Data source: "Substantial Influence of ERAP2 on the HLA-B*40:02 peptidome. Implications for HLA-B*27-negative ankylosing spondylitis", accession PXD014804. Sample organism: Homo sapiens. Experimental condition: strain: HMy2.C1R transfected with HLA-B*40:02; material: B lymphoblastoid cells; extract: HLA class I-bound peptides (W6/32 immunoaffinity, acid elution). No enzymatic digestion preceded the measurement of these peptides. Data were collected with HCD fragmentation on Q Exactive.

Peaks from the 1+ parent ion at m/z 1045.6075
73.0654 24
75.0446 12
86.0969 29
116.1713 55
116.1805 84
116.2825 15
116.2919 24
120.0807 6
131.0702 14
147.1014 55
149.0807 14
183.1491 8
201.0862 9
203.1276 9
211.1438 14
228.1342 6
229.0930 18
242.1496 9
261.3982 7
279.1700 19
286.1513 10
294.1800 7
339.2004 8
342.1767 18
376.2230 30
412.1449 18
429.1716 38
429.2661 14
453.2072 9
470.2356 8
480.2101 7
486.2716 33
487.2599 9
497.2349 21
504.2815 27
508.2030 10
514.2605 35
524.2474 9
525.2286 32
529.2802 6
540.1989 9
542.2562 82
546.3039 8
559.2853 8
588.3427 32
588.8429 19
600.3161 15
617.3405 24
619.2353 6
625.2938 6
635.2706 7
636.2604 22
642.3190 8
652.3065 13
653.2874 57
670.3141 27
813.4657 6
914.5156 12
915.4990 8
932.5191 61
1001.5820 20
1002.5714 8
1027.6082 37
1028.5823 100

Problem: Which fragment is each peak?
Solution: immonium L/I at 86.10 | immonium F at 120.08 | b2 at 286.15 | y4 at 429.27 | b4-NH3 at 529.28 | b4 at 546.30 | b5-NH3 at 600.32 | b5 at 617.34 | b7 at 813.47 | b8 at 914.52 | precursor-H2O at 1027.61 | precursor-NH3 at 1028.58

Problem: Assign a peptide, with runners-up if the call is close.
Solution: REFIAPVTL
Confidence: near certain
Other possibilities: nothing close
Likely co-fragmented peptide: AENNIQPIF/1 at m/z 1045.53, with b2 at 201.09 | y2 at 279.17 | y3 at 376.22 | b4 at 429.17 | y4 at 504.28 | b5 at 542.26 | b6 at 670.31